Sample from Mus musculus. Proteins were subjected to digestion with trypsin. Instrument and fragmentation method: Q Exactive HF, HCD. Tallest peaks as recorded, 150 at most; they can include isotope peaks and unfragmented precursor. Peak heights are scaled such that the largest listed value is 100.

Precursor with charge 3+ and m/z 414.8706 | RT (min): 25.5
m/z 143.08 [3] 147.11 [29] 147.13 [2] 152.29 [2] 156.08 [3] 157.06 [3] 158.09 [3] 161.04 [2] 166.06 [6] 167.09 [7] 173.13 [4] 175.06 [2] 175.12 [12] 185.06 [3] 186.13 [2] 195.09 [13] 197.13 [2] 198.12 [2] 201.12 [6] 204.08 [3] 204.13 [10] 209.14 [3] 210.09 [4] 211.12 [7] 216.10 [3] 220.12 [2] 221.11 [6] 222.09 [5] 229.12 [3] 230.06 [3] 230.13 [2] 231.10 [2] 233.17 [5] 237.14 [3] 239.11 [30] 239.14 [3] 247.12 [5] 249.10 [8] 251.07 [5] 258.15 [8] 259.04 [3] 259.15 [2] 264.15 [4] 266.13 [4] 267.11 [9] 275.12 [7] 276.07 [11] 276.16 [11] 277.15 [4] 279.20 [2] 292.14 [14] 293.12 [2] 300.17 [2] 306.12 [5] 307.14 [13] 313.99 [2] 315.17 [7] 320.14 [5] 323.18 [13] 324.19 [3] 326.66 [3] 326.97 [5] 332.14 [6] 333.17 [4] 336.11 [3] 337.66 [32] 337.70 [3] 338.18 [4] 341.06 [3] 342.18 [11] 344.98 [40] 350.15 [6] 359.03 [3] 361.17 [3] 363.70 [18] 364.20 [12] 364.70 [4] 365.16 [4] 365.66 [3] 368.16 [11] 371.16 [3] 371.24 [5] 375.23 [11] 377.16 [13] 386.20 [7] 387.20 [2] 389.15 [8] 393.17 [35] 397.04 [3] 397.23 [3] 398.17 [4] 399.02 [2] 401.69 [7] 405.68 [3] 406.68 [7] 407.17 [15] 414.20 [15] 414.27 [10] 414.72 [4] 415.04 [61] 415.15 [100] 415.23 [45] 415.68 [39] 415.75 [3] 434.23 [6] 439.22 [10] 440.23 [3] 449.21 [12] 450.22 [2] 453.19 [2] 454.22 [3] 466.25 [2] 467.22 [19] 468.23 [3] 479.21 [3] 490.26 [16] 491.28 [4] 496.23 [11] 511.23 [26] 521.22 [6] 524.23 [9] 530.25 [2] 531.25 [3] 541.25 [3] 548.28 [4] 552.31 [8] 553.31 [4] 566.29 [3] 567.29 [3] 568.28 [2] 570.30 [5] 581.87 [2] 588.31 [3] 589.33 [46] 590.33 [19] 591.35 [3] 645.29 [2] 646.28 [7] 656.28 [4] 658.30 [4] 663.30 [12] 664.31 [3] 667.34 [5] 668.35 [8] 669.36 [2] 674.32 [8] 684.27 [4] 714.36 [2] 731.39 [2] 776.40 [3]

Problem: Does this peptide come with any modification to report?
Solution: Yep: deamidation on Q2.

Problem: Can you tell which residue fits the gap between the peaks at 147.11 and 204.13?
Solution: The match is glycine (G): gap 57.02, residue mass 57.02.

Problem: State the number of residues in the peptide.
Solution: Number of residues: 11.

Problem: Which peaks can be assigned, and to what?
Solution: y1 at 147.11 | y2 at 204.13 | y3 at 333.17 | y3^2 at 167.09 | y4 at 434.23 | y5 at 548.28 | y6 at 663.30 | b2 at 267.11 | b3 at 368.16 | b4 at 467.22 | y2-H2O at 186.13 | y3-H2O at 315.17 | y5-H2O at 530.25 | y5-NH3 at 531.25 | y5-NH3^2 at 266.13 | y6-H2O at 645.29 | y6-NH3 at 646.28 | b2-H2O at 249.10 | b3-H2O at 350.15 | b4-H2O at 449.21 | b9-H2O^2 at 511.23 | a2 at 239.11 | b4-H2O+i at 450.22 | b4+i at 468.23 | y6+i at 664.31

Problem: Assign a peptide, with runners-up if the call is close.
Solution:
- HQ(+0.98)TVLDNTEGK	almost certain

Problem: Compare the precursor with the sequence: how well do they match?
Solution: Calculated m/z: 414.8702; error: +0.9 ppm.

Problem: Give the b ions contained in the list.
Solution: b2, b3 and b4.

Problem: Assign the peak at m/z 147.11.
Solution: m/z 147.11, ion y1, the last residue (K), charge 1+.